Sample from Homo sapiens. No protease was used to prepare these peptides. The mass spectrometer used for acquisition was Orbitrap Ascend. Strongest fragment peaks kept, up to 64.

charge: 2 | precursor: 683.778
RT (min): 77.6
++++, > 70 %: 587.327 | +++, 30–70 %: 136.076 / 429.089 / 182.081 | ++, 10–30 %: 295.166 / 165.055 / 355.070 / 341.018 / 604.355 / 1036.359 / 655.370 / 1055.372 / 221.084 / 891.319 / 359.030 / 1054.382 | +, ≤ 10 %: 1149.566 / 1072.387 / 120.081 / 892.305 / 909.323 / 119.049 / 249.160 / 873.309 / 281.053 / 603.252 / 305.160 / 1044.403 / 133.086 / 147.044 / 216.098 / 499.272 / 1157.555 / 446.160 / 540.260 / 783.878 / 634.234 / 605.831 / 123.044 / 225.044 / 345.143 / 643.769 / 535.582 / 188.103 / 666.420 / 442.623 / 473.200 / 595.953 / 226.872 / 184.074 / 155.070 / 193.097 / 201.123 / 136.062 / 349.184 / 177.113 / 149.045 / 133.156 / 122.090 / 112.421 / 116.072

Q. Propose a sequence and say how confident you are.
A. NTEDSSMSGYLY, probability 0.99

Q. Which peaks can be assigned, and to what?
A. 136.076 Imm-Y, 182.081 y1, 188.103 a2, 216.098 b2, 295.166 y2, 345.143 b3, 634.234 b6, 891.319 b9-18, 892.305 b9-17, 909.323 b9, 1054.382 b10-18, 1055.372 b10-17, 1072.387 b10